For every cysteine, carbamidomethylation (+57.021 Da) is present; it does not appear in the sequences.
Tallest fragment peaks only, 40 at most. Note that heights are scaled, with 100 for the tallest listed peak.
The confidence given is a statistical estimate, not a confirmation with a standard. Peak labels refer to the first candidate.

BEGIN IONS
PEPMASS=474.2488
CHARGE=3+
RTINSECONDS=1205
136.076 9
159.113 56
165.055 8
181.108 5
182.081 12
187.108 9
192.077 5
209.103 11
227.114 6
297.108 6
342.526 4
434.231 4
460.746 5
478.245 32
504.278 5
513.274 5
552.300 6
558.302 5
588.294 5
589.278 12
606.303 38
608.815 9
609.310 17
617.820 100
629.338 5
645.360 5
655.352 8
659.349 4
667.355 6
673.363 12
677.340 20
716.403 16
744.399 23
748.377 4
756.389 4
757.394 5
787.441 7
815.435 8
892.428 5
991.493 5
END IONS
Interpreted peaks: y_4+ (478.245) | y_5+ +Q (606.303) | y_6+ +A (677.340) | y_7+ +A (748.377) | y_9+ +GS (892.428) | y_10+ +V (991.493) | y_12++ +SR (617.820) | y_13++ +V (667.355) | b_2+ +SV (187.108) | b_7+ (673.363) | b_8+ +A (744.399) | b_9+ +A (815.435) | y_5-H2O+ (588.294) | y_5-NH3+ (589.278) | y_12-H2O++ (608.815) | y_12-NH3++ (609.310) | b_7-H2O+ (655.352) | a_2+ (159.113) | a_8+ (716.403) | a_9+ (787.441)
Candidate: SVSRVGSAAQTRAM (near certain, 99%)
Modifications: none
Molecular formula: C56H101N21O20S
Monoisotopic mass: 1419.7252 Da
Share of listed intensity explained: 77%
Protein match: ATP synthase F(1) complex subunit alpha, mitochondrial (ATP5F1A, P25705)
Termini: one end was not made by the enzyme

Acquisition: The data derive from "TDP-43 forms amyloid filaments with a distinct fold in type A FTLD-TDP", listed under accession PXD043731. Sample origin: Homo sapiens. For digestion, chymotrypsin was used. Fragment spectra were generated by HCD and measured on Orbitrap Eclipse.